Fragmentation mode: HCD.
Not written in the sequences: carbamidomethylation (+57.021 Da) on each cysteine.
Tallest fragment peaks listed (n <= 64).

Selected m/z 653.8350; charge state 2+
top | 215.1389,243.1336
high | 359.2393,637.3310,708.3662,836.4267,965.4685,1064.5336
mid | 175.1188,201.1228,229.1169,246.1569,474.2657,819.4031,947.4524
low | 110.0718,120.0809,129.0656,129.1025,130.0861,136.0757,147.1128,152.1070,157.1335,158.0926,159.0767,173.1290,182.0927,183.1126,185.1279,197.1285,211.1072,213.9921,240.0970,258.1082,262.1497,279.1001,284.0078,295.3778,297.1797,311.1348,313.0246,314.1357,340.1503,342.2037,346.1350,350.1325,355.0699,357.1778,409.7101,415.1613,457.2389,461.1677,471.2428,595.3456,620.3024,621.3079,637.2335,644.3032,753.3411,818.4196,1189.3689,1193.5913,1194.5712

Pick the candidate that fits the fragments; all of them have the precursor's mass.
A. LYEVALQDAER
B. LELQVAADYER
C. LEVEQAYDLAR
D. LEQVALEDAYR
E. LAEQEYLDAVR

Final answer: C, LEVEQAYDLAR. In terms of matched b and y ions, the counts are 2 for A, 4 for B, 13 for C, 4 for D and 3 for E.

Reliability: almost certain
Interpreted peaks:
175.1188	y1
246.1569	y2
359.2393	y3
474.2657	y4
637.3310	y5
708.3662	y6
836.4267	y7
965.4685	y8
1064.5336	y9
1193.5913	y10
243.1336	b2
342.2037	b3
471.2428	b4
158.0926	y1-NH3
457.2389	y4-NH3
620.3024	y5-NH3
818.4196	y7-H2O
819.4031	y7-NH3
409.7101	y7-H2O++
947.4524	y8-H2O
215.1389	a2
157.1335	internal LA-CO
185.1279	internal LA
201.1228	internal EV-CO
211.1072	internal EV-H2O
229.1169	internal EV
240.0970	internal EQ-H2O
258.1082	internal EQ
350.1325	internal AYD
357.1778	internal VEQ
136.0757	Y immonium